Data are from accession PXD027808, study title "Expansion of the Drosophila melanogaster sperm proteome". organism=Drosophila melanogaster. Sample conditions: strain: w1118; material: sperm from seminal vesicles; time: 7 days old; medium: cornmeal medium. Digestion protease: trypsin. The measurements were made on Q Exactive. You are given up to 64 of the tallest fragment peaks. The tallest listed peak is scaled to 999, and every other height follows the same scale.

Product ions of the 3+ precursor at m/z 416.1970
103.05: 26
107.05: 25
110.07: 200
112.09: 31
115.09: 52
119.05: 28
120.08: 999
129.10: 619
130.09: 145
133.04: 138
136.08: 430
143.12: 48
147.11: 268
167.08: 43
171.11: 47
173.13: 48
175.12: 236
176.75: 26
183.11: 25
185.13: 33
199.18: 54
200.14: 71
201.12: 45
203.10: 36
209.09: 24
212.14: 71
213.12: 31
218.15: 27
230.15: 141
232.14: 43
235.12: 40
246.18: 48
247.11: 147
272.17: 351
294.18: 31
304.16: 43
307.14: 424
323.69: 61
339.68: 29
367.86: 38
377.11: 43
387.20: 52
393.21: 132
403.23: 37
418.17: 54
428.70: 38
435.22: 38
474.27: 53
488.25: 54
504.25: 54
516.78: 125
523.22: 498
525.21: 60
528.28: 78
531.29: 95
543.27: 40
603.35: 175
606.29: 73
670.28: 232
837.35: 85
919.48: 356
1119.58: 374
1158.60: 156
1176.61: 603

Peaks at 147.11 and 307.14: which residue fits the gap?
The interval measures 160.03 and matches cysteine (C) with carbamidomethylation, residue mass 160.03.

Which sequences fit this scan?
TKYPSFSEC[Carbamidomethyl]K (0.99)

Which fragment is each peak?
120.08 immonium F; 129.10 y1-H2O; 130.09 y1-NH3; 133.04 immonium C(cam); 136.08 immonium Y; 147.11 y1; 212.14 b2-H2O; 213.12 b2-NH3; 230.15 b2; 307.14 y2; 377.11 int(SEC[Carbamidomethyl]); 393.21 b3; 418.17 y3-H2O; 523.22 y4; 670.28 y5; 837.35 y7-NH3

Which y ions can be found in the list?
y1, y2, y4 and y5.